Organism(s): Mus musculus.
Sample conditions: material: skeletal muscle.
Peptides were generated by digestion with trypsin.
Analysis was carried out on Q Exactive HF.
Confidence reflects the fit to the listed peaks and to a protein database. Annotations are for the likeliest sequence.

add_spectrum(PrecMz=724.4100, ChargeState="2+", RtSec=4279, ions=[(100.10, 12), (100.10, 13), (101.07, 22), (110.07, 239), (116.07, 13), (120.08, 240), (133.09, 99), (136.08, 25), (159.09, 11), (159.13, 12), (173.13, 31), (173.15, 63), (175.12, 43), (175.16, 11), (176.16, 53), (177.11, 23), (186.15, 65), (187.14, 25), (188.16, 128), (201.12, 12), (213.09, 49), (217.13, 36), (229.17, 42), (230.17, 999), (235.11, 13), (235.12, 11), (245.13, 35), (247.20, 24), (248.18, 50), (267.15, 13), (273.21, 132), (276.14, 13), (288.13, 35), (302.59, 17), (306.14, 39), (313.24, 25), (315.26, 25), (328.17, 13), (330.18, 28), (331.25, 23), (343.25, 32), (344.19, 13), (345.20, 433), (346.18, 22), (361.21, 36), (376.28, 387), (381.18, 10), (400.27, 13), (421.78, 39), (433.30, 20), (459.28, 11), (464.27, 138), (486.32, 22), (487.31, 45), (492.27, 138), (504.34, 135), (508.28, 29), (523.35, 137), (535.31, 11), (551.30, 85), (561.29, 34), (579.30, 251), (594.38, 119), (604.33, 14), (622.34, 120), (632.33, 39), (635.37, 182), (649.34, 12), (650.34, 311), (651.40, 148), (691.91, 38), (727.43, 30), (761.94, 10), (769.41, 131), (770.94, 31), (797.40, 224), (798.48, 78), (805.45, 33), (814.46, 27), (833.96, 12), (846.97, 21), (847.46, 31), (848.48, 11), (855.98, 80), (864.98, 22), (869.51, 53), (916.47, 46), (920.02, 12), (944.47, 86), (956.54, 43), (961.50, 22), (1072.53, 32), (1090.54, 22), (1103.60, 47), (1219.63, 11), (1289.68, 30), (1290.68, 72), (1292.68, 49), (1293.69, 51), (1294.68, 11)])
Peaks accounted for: 101.07 Q immonium, 120.08 F immonium, 230.17 cleaved tag, 235.11 int(FS), 276.14 int(FQ), 288.13 int(FSA-H2O), 306.14 int(FSA), 345.20 b1, 376.28 y1, 464.27 a2, 486.32 y2-H2O, 487.31 y2-NH3, 492.27 b2, 504.34 y2, 551.30 a3, 561.29 b3-H2O, 579.30 b3, 622.34 a4, 632.33 b4-H2O, 650.34 b4, 651.40 y3, 769.41 a5, 797.40 b5, 798.48 y4, 869.51 y5, 916.47 a6, 944.47 b6, 956.54 y6, 1072.53 b7, 1103.60 y7
Peptide call: (tmt)-DFSAFFQK(tmt) (confidence 0.90)
PTMs: a TMT 6/10/11-plex tag on the N-terminus and a TMT 6/10/11-plex tag on K8
Elemental formula: C64[13C]8H104N12[15N]2O17
Calculated mass: 1446.7913 Da
Error: +9.8 ppm
Backbone bonds with an ion: 7 of 7
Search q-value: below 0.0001
Organism: Mus musculus